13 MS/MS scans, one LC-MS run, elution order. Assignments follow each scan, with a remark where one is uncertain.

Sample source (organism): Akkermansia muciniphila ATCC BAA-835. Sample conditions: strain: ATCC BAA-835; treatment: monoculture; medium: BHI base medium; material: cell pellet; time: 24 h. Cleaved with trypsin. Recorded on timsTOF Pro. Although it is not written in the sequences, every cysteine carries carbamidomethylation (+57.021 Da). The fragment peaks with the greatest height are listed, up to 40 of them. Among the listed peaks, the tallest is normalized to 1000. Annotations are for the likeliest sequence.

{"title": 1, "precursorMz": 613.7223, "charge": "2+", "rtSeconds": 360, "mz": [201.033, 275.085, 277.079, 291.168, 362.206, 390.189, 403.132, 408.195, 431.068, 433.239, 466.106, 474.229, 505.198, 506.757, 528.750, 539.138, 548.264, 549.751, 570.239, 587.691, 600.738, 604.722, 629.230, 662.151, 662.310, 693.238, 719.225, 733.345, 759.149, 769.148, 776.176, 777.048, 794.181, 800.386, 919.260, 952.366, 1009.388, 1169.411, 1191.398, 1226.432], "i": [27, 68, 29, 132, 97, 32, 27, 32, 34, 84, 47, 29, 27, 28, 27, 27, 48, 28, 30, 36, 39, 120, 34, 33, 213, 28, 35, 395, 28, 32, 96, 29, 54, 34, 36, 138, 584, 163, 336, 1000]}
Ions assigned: nothing assigned
Matches: unidentified
Measured neutral mass: 1225.430 Da

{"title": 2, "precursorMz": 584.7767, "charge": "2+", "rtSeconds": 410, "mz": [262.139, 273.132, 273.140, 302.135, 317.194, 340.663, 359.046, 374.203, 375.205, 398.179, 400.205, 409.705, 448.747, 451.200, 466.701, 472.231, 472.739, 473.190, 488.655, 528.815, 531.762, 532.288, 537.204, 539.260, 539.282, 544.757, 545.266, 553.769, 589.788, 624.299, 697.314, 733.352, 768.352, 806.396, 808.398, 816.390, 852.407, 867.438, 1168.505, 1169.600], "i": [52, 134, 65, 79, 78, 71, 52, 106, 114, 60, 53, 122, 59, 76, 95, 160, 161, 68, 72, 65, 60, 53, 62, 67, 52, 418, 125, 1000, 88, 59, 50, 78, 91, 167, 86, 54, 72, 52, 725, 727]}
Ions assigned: nothing assigned
Matches: not identified
Measured neutral mass: 1167.539 Da

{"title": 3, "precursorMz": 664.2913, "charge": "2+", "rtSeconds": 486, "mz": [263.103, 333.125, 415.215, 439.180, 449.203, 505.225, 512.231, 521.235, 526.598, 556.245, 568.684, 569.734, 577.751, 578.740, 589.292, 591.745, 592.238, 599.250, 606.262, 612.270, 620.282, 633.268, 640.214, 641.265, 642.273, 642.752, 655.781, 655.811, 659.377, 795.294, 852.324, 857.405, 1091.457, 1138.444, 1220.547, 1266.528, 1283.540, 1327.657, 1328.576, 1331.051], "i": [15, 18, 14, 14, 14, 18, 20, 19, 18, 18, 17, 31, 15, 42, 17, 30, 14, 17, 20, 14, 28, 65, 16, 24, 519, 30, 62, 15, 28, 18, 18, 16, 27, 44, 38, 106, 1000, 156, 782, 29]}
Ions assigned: nothing assigned
Matches: none found
Measured neutral mass: 1326.568 Da

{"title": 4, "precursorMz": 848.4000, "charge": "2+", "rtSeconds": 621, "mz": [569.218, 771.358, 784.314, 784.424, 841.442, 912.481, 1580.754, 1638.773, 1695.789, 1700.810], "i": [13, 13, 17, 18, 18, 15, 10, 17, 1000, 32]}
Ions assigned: nothing assigned
Matches: none found
Measured neutral mass: 1694.785 Da

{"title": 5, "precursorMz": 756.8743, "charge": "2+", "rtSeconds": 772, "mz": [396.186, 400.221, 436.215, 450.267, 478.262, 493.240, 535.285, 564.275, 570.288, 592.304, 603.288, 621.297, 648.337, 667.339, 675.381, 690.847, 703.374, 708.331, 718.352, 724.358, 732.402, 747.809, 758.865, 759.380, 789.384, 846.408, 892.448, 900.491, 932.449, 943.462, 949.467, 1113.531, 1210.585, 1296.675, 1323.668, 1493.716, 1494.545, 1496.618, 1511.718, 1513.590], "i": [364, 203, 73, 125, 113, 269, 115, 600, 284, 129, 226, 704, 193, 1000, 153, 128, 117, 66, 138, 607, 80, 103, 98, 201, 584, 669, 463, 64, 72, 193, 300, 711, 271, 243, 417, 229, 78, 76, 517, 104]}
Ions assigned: nothing assigned
Matches: not identified
Measured neutral mass: 1511.734 Da

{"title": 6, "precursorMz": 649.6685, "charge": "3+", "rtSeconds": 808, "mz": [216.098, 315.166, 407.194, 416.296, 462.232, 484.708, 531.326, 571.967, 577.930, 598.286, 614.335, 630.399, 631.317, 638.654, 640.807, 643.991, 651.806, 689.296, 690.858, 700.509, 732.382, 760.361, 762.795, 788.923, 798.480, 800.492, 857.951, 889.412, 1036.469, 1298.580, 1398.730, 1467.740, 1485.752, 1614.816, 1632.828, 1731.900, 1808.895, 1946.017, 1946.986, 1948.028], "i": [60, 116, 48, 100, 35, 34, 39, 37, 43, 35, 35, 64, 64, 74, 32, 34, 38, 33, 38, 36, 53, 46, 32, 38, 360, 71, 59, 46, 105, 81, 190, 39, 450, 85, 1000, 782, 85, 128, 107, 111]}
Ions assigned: nothing assigned
Matches: unassigned
Measured neutral mass: 1945.984 Da

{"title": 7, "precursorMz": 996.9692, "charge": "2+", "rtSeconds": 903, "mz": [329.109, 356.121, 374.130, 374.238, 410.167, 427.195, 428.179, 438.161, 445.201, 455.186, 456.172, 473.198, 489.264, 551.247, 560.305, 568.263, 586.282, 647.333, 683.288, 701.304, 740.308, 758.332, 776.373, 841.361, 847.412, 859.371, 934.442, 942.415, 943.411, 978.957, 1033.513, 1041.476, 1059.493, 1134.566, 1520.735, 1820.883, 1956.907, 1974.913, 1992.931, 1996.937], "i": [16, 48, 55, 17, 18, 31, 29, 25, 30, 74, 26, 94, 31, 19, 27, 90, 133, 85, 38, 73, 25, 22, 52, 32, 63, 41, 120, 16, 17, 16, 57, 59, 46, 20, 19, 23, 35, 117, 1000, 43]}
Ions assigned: nothing assigned
Matches: unknown
Measured neutral mass: 1991.924 Da

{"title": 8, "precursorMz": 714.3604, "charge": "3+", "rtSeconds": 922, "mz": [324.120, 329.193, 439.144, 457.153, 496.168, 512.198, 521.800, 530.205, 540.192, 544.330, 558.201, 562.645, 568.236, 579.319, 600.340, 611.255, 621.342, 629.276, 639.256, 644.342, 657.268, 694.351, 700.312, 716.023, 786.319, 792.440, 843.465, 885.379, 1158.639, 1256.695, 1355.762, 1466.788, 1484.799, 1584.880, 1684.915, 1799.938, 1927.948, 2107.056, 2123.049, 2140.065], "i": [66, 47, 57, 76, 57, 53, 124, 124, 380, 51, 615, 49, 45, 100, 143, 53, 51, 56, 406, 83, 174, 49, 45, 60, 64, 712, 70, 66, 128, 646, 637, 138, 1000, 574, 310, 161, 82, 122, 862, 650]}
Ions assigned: nothing assigned
Matches: unidentified
Measured neutral mass: 2140.059 Da

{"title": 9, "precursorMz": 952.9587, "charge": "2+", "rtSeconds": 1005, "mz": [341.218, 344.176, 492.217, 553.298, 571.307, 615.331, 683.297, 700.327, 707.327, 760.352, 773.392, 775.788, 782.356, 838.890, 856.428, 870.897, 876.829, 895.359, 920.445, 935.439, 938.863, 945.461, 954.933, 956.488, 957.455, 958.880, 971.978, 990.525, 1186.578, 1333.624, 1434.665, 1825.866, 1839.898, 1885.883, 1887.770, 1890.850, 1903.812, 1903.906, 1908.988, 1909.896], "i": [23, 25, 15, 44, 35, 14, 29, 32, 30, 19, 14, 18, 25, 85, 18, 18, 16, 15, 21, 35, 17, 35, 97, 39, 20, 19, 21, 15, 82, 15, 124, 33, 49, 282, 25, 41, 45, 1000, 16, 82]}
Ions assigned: nothing assigned
Matches: no confident match
Measured neutral mass: 1903.903 Da

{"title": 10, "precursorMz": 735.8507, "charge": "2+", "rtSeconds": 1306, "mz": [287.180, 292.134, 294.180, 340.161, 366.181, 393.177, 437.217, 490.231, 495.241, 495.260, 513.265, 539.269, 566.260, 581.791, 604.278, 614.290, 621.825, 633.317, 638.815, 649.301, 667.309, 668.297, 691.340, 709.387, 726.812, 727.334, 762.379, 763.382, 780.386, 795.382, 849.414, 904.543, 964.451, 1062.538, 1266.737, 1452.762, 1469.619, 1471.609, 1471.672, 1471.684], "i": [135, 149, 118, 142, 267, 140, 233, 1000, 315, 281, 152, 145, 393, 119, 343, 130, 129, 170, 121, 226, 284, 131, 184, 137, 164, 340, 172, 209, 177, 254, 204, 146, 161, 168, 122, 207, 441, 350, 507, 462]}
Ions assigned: nothing assigned
Matches: not identified
Measured neutral mass: 1469.687 Da

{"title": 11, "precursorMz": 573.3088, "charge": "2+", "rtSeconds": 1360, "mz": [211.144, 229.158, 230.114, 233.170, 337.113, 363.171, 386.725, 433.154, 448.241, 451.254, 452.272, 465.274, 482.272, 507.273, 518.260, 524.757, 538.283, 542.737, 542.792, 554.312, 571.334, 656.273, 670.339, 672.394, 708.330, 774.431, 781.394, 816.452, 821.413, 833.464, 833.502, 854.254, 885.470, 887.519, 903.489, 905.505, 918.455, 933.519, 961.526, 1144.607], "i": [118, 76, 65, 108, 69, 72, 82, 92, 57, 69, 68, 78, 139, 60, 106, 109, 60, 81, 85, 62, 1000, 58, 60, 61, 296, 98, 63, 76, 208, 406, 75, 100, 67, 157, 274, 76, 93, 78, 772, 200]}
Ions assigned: nothing assigned
Matches: not identified
Measured neutral mass: 1144.603 Da

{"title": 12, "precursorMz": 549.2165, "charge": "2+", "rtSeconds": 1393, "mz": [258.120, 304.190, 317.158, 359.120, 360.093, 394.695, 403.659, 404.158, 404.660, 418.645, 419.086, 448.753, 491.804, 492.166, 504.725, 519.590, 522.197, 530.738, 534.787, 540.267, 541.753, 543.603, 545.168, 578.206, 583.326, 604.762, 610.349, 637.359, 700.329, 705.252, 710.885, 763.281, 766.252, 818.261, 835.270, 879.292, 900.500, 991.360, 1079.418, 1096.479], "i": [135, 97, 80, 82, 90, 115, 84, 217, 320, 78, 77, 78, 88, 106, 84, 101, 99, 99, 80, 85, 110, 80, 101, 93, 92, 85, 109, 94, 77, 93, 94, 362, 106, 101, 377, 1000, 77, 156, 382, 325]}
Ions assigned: 705.252 b_7, 879.292 y_8-H2O
Matches:
  VTDDGCGMSR	less likely
Measured neutral mass: 1096.418 Da

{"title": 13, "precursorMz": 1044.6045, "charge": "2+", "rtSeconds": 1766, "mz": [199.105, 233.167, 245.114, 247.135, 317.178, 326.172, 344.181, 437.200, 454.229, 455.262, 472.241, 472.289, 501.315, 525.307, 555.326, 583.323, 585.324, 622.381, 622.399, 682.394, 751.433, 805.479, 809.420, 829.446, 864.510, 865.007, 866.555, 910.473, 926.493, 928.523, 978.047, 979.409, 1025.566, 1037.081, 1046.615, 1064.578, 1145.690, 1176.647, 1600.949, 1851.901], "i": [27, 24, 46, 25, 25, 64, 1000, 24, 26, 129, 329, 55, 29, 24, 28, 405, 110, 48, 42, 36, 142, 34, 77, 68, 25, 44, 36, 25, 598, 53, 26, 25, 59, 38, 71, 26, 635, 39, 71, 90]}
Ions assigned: nothing assigned
Matches: unidentified
Measured neutral mass: 2087.194 Da